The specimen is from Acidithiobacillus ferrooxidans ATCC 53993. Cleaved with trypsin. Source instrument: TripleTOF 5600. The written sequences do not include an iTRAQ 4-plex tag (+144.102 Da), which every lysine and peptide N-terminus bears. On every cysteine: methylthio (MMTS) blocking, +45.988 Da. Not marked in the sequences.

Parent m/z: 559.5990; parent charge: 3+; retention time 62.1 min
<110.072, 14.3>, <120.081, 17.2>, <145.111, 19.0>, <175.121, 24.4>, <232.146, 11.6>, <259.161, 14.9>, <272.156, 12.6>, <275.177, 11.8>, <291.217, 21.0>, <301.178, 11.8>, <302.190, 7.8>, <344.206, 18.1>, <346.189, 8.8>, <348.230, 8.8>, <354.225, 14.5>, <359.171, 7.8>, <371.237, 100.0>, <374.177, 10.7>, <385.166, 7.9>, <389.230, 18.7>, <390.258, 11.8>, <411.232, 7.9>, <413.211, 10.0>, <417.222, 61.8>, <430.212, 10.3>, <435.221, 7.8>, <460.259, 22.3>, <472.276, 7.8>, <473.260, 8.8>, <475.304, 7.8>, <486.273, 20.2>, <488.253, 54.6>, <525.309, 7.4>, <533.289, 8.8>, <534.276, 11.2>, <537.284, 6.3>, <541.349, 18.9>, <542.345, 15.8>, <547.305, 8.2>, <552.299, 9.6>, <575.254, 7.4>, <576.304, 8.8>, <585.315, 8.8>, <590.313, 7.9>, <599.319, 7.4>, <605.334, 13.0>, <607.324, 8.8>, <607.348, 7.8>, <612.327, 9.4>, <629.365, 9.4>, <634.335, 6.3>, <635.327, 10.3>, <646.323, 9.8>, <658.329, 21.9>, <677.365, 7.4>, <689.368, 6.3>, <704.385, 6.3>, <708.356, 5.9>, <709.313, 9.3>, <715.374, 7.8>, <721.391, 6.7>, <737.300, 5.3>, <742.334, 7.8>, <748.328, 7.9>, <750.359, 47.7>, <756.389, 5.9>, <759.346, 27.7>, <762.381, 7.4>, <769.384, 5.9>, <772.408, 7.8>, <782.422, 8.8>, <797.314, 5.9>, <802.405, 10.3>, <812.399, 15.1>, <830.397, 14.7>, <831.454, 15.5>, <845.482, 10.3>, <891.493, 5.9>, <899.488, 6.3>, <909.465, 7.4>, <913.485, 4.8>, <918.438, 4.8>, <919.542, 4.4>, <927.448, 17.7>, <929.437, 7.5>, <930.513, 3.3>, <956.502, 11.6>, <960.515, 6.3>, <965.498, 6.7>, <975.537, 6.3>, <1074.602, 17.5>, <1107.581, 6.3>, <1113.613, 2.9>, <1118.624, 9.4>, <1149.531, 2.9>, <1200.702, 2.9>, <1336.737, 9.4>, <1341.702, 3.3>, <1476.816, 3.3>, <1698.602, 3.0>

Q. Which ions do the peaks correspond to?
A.
| m/z | ion |
|---|---|
| 175.121 | y1 +R |
| 371.237 | y3 +PV |
| 486.273 | y4 +D |
| 830.397 | y8 |
| 927.448 | y9 +P |
| 232.146 | b1 +S |
| 417.222 | b3 +AN |
| 488.253 | b4 +A |
| 635.327 | b5 +F |
| 750.359 | b6 +D |
| 918.438 | b8 +PA |
| 742.334 | y7-NH3 |
| 812.399 | y8-H2O |
| 389.230 | a3 |
| 120.081 | imm F |
| 145.111 | whole tag |

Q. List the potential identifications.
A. SANAFDPATGDDPVR (secure)

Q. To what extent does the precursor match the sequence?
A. Against the calculated m/z of 559.6047, the error is -10.2 ppm.

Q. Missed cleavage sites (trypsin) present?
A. Count: 0.

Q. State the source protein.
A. Hydroxyacylglutathione hydrolase (gloB, A0A2W1KJT0), residues 223 to 237.

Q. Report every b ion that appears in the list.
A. b1, b3, b4, b5, b6 and b8.